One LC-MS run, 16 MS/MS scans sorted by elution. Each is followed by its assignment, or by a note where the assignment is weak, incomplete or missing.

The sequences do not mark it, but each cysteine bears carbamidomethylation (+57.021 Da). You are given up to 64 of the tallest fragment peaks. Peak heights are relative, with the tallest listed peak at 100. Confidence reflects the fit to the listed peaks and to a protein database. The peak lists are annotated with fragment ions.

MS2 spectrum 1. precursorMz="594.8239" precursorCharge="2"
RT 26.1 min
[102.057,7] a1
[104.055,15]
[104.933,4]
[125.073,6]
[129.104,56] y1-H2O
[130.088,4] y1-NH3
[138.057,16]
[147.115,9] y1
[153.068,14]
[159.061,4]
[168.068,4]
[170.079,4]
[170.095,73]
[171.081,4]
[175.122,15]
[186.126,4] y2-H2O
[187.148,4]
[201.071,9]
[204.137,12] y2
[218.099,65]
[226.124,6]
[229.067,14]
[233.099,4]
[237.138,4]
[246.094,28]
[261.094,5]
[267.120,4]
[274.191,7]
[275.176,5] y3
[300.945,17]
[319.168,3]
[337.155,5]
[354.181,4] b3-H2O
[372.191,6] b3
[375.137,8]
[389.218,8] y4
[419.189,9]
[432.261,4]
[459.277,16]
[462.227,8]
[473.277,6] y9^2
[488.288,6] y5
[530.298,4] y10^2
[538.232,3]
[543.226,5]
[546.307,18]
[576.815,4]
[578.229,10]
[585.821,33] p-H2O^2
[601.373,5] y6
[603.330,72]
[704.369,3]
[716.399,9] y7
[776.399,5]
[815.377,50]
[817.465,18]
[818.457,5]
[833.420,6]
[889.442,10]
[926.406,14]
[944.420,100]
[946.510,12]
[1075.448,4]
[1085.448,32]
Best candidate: ENKTDLVNAGK
Reliability: 90%

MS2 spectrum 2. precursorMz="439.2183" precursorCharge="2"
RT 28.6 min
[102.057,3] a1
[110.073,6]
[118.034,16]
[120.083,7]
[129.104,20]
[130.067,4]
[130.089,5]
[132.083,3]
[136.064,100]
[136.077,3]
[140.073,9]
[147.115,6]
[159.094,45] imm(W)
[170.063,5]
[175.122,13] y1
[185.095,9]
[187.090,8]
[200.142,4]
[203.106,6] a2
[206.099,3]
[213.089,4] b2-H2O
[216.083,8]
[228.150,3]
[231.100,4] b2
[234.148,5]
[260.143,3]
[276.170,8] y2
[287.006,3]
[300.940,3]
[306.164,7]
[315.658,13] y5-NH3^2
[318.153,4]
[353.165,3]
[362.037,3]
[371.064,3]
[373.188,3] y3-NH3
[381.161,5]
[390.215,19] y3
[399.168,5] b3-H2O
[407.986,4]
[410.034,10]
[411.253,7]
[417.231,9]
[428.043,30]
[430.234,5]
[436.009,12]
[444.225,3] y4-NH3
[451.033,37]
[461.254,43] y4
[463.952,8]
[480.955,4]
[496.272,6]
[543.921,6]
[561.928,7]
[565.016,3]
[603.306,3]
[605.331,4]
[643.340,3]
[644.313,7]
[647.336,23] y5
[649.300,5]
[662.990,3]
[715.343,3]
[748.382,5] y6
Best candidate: ETWANTR
Reliability: 99%

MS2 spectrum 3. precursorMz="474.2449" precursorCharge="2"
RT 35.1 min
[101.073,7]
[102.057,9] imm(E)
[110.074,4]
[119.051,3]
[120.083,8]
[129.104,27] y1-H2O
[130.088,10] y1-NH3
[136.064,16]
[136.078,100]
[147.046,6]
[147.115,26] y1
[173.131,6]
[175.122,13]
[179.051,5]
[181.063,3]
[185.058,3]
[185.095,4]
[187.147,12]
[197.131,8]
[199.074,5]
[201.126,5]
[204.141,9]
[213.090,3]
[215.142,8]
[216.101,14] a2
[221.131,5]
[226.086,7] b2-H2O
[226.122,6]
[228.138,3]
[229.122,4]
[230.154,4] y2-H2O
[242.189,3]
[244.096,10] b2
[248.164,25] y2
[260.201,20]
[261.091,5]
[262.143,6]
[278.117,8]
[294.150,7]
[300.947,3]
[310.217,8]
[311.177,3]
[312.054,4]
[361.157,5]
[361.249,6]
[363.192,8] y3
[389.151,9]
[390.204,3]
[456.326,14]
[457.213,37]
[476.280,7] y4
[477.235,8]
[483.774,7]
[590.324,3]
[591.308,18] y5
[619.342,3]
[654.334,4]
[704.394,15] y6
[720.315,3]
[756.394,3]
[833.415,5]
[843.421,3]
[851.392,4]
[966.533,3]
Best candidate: NELDIDTK
Reliability: 99%

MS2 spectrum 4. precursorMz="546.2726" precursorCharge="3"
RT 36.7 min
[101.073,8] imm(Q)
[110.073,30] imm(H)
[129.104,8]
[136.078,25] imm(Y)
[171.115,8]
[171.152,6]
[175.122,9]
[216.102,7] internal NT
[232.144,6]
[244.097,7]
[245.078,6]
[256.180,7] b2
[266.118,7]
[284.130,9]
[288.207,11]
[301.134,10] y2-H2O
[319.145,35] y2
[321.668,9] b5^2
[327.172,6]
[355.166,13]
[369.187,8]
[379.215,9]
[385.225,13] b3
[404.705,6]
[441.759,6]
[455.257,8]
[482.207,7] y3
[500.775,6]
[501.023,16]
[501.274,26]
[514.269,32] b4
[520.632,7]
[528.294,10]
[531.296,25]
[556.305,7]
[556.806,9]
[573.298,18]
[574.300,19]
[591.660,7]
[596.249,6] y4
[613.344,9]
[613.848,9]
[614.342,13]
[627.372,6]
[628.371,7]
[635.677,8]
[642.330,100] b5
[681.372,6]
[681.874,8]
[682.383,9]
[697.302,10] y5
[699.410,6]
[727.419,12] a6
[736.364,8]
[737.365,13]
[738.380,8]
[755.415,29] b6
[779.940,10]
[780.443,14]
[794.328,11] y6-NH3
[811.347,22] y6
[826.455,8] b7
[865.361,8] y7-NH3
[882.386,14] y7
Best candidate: RVEEQLANTNYHY
Reliability: 99%

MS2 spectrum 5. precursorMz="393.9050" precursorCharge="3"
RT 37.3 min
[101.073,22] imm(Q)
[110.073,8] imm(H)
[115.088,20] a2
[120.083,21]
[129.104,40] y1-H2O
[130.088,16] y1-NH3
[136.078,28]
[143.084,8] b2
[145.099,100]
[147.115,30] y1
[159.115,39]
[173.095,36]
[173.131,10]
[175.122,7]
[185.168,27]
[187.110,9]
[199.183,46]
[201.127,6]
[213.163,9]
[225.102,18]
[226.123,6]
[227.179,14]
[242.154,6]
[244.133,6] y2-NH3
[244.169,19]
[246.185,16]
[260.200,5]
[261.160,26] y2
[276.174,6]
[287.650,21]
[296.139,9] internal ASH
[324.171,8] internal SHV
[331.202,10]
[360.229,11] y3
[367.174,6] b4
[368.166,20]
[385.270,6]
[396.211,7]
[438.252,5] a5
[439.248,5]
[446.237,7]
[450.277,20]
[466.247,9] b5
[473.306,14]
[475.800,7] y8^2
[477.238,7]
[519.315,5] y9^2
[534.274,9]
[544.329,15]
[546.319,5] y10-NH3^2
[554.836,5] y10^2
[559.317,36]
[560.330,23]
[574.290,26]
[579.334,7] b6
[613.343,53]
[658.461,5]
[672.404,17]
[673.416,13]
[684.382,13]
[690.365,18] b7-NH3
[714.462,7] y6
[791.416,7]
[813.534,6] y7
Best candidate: AASHVLQLVNK
Reliability: 99%

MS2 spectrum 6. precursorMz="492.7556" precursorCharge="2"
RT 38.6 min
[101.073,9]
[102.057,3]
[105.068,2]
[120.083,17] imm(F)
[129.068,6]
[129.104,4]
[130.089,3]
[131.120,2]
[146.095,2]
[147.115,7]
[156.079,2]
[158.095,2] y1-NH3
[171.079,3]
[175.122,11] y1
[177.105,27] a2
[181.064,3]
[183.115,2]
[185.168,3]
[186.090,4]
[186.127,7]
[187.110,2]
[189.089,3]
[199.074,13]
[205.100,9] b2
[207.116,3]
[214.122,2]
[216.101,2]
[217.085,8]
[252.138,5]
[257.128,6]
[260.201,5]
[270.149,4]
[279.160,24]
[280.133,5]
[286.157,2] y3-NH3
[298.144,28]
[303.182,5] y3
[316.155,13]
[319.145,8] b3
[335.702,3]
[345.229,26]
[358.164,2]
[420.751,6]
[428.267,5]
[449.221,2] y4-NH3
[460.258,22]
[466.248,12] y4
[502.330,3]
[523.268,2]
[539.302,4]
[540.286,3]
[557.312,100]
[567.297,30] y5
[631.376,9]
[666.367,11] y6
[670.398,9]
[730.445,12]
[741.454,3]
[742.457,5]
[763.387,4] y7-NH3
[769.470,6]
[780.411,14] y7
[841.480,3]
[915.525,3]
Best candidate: GFNVTYGAR
Reliability: 99%

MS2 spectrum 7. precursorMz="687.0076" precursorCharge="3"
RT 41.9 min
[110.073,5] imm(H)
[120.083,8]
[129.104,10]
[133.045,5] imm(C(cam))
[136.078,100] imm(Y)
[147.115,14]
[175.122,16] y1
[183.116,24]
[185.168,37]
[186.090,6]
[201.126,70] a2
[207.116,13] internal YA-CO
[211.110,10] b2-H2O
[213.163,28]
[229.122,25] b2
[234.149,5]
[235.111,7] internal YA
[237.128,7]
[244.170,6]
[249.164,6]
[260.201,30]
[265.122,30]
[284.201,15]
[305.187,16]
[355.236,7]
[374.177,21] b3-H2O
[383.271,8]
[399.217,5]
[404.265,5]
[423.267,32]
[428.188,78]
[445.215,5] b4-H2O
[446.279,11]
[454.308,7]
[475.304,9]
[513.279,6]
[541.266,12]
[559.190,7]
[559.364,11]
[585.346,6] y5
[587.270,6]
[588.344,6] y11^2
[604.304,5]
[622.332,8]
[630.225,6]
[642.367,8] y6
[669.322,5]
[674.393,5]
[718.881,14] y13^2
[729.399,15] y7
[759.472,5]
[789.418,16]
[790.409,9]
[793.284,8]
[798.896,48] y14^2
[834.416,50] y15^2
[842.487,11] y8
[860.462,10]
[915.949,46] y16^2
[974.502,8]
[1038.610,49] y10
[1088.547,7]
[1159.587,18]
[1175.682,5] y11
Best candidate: EVYACCTHPVLSGPAIER
Reliability: 98%
Apparently also in the isolation window: LVANNADDISLAR, 2+, precursor 686.37. Ions: 213.163 b2 | 284.201 b3 | 446.279 y4 | 559.364 y5 | 674.393 y6 | 789.418 y7 | 860.462 y8 | 974.502 y9 | 1088.547 y10 | 1159.587 y11

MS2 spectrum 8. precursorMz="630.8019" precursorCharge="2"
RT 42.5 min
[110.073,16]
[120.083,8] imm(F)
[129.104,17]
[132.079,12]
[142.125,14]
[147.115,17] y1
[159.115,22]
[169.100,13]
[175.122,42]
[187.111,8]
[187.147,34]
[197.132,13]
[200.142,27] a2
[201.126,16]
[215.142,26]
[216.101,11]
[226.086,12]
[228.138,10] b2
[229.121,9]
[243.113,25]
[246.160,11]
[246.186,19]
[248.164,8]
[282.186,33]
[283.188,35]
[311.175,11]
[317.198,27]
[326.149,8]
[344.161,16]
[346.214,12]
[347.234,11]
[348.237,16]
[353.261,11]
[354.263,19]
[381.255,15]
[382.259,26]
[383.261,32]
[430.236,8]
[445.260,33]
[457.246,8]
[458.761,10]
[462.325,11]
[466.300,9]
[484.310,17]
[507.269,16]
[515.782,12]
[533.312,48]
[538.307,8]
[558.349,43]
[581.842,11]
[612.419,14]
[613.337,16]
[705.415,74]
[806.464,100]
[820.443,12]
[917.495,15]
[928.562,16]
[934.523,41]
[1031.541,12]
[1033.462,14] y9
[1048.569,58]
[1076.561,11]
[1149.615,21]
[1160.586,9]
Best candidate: NLDFSYTSGEK
Reliability: 60%
Other candidates: other, probability 40%

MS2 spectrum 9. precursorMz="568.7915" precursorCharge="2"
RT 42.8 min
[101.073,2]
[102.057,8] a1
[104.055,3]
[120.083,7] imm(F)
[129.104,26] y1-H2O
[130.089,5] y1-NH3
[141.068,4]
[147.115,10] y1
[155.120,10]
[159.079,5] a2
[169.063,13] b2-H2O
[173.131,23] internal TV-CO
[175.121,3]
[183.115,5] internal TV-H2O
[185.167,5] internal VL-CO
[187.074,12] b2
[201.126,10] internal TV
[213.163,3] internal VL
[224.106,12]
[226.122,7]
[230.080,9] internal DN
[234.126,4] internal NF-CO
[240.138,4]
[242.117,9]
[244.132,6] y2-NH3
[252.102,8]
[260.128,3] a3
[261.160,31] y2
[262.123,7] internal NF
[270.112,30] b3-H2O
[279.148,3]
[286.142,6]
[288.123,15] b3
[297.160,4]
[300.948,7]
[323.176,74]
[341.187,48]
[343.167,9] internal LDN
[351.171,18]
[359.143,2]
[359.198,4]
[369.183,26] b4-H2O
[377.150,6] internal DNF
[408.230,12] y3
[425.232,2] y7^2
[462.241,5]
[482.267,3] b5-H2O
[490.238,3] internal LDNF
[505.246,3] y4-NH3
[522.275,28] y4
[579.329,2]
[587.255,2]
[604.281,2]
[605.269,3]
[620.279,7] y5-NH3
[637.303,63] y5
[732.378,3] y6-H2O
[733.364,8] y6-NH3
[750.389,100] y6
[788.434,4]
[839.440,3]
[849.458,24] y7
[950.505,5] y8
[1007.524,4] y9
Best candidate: EGTVLDNFNK
Reliability: 99%

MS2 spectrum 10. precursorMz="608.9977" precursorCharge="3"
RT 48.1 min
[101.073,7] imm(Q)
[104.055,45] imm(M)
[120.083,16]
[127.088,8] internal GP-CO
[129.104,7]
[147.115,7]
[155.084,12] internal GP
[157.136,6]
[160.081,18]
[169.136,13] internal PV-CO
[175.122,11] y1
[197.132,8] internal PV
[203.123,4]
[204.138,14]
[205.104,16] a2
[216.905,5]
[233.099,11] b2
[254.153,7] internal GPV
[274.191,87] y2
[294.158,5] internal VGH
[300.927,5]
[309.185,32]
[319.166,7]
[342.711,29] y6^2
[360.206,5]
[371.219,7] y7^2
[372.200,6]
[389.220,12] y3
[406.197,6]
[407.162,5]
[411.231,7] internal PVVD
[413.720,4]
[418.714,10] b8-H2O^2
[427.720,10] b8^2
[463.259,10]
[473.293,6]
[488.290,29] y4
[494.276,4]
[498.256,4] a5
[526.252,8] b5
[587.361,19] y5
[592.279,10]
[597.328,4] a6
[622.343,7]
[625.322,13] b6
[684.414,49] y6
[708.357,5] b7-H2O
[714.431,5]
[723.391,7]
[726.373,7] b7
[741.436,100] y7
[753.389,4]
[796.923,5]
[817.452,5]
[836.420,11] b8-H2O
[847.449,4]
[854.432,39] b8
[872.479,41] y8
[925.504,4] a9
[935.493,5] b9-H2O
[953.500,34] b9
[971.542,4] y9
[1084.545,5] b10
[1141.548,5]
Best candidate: MTVGHVTQVMGPVVDVR
Reliability: 99%

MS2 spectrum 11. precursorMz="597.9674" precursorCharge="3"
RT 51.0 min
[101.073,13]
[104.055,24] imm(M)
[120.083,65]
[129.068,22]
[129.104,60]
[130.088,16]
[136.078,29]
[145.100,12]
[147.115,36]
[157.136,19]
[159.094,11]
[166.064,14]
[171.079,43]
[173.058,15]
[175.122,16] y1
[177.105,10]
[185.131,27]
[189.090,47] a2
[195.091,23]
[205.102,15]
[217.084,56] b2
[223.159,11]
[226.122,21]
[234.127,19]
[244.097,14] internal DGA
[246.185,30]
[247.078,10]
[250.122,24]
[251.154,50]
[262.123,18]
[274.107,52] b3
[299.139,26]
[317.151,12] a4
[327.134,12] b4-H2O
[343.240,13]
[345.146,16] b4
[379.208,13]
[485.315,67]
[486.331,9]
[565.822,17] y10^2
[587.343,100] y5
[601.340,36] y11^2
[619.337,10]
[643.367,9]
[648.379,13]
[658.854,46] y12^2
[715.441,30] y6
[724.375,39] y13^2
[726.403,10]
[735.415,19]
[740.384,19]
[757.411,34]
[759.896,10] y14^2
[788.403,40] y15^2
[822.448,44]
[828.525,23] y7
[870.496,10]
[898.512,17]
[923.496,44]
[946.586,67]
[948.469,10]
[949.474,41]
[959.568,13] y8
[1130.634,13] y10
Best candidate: TDGAMDAGNMLKPMLAR
Reliability: 99%
Apparently also in the isolation window: KTLWNNLTSSYPQLK, 3+, precursor 598.34. Ions: 147.115 y1 | 343.240 b3 | 485.315 y4 | 643.367 b5 | 648.379 y5 | 735.415 y6 | 757.411 b6 | 822.448 y7 | 870.496 b7 | 923.496 y8

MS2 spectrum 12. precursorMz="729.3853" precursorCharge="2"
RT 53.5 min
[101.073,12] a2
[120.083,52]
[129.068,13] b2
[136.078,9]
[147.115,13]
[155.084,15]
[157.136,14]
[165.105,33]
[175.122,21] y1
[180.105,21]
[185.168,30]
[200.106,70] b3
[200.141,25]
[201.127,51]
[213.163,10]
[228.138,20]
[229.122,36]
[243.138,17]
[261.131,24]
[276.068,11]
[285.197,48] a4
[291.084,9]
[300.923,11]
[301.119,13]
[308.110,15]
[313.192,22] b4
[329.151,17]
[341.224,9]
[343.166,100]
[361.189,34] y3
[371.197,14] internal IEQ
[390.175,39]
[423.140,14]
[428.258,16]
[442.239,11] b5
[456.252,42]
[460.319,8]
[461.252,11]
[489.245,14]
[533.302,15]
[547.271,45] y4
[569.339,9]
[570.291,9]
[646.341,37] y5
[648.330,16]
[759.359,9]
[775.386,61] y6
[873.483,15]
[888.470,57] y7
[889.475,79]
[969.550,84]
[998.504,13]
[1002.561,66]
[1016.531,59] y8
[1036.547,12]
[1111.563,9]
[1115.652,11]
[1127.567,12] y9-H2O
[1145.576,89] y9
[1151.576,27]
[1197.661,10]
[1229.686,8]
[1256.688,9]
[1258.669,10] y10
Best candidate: AGAIEQLEVWGER
Reliability: 99%
Apparently also in the isolation window: DINIILQDGSIEK, 2+, precursor 729.41. Ions: 147.115 y1 | 229.122 b2 | 343.166 b3 | 456.252 b4 | 533.302 y5 | 569.339 b5 | 648.330 y6 | 889.475 y8 | 1002.561 y9 | 1115.652 y10 | 1229.686 y11

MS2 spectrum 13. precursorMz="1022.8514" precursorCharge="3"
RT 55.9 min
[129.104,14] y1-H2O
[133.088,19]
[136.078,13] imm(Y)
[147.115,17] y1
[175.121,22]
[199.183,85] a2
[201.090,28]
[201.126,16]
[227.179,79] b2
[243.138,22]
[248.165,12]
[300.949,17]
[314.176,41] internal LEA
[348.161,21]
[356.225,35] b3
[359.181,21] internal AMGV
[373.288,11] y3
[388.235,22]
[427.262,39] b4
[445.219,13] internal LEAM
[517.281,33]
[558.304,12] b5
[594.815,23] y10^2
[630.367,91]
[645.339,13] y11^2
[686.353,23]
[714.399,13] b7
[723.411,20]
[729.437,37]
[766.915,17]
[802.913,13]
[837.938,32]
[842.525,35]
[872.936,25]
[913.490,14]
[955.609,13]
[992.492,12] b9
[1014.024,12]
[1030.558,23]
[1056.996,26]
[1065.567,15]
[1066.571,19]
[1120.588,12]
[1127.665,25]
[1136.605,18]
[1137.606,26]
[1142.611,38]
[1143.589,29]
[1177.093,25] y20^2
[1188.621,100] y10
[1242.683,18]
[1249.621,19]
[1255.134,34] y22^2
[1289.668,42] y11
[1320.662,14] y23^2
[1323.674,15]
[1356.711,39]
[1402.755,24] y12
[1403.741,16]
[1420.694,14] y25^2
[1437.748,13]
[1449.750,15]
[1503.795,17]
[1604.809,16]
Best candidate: ILEAMGVDYIDESEVLTPADEEHHLLK
Reliability: 90%

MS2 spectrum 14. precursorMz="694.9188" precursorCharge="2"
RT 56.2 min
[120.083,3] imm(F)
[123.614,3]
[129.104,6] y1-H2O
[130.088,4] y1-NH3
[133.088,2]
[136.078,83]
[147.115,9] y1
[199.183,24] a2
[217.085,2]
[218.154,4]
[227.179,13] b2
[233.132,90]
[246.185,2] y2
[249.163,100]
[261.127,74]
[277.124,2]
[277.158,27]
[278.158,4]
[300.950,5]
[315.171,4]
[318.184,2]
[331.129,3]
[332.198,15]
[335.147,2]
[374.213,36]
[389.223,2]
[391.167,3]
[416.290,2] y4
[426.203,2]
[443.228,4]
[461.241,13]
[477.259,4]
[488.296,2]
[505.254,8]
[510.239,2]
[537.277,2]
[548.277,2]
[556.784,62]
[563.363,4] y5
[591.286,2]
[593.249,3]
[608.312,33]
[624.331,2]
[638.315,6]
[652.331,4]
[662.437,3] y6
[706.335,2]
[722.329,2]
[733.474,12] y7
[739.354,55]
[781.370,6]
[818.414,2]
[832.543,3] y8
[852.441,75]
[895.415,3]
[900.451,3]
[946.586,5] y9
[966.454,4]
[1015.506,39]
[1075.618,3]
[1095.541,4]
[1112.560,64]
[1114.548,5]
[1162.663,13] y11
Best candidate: ILSENVAVFAVVK
Reliability: 90%
Apparently also in the isolation window: IYPYLMFENAK, 2+, precursor 694.86. Ions: 218.154 y2 | 277.158 b2 | 332.198 y3 | 374.213 b3 | 461.241 y4 | 537.277 b4 | 608.312 y5 | 739.354 y6 | 852.441 y7 | 1015.506 y8 | 1112.560 y9

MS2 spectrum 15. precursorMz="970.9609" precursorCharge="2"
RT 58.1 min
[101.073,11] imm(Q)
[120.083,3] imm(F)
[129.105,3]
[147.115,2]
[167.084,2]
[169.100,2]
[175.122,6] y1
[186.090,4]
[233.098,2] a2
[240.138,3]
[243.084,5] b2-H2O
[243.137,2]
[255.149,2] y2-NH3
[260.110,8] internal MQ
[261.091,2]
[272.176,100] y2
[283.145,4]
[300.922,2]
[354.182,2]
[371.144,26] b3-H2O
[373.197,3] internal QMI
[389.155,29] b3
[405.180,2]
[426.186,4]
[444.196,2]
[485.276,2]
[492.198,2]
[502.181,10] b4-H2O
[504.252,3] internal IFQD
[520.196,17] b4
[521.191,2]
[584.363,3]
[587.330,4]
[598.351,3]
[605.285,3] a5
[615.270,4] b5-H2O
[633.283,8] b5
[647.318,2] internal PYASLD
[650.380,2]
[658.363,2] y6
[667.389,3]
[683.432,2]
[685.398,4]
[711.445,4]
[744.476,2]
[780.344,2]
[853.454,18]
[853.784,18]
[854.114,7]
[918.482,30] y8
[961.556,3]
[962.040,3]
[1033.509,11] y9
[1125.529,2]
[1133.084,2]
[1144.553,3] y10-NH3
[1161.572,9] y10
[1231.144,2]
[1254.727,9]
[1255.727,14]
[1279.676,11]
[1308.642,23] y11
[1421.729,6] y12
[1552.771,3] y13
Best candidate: EMQMIFQDPYASLDPR
Reliability: 99%
Apparently also in the isolation window: EKGGLTVPNLADLGLSNIK, 2+, precursor 970.06. Ions: 147.115 y1 | 485.276 b5 | 685.398 b7 | 744.476 y7 | 1254.727 y12

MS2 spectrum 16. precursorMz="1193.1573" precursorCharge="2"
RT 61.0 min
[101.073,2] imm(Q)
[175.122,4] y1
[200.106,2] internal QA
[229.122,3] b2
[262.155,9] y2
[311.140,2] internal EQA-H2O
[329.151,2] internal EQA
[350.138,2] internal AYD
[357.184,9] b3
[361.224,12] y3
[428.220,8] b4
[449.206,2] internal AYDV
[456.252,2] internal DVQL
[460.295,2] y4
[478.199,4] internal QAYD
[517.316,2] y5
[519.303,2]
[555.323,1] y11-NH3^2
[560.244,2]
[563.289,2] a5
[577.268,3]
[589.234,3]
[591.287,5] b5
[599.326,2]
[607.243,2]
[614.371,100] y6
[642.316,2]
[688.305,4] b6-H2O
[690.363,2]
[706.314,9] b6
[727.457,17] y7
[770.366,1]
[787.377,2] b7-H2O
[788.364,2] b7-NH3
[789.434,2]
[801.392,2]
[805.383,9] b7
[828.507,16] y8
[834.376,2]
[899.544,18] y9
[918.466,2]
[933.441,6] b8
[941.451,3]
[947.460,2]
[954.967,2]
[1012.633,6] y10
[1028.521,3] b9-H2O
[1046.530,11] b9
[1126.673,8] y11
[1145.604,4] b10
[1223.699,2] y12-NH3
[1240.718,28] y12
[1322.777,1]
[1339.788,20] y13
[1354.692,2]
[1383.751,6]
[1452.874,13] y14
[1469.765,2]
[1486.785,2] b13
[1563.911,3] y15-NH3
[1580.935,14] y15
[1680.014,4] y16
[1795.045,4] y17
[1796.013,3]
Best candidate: VEQAYDVQLVNNLATLPGVVSR
Reliability: 99%

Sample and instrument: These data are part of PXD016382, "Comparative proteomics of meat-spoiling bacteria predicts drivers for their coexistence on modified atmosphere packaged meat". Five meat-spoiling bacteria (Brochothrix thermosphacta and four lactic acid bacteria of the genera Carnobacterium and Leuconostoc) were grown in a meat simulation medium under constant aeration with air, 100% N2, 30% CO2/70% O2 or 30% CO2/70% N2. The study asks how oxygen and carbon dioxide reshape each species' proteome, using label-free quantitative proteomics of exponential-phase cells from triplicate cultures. The sample: material: bacterial cells; medium: meat simulation medium; time: exponential growth phase. The proteins had been digested by trypsin. Acquisition details: instrument Q Exactive HF-X, fragmentation HCD.